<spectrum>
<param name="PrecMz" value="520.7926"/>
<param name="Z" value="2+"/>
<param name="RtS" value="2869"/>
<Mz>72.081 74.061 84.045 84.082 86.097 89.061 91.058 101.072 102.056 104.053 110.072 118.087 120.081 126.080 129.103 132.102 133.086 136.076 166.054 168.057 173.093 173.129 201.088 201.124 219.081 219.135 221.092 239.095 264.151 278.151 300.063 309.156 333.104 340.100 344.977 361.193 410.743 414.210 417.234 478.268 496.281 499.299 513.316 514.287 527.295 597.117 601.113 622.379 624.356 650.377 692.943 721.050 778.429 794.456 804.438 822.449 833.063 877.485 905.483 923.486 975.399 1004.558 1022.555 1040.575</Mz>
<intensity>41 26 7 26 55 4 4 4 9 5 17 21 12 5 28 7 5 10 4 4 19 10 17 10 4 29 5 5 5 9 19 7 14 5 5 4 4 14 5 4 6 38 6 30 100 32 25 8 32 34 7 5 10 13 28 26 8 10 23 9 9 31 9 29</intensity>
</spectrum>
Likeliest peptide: REQLPPTTV (0.99)
Formula: C45H77N13O15
Calculated monoisotopic mass: 1039.5662 Da
Mass error: +4.3 ppm
Intensity explained: 51%
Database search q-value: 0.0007
Observed mass: 1039.571 Da
Residues whose order the peaks leave open: R1-Q3, P6-T7
Fragment matches:
* 118.087 = y1
* 219.135 = y2
* 417.234 = y4
* 514.287 = y5
* 414.210 = b3
* 527.295 = b4
* 264.151 = b4++
* 822.449 = b7
* 201.124 = y2-H2O
* 496.281 = y5-H2O
* 804.438 = b7-H2O
* 905.483 = b8-H2O
* 499.299 = a4
* 794.456 = a7
* 1040.575 = precursor
* 72.081 = V immonium
* 74.061 = T immonium
* 84.045 = E-H2O immonium
* 86.097 = L/I immonium
* 101.072 = Q immonium
* 102.056 = E immonium

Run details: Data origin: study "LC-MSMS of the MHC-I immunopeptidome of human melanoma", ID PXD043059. Material from Homo sapiens was analysed. Sample conditions: extract: MHC class I immunoprecipitated peptides. These peptides were analyzed without prior protease digestion. The data come from orbitrap.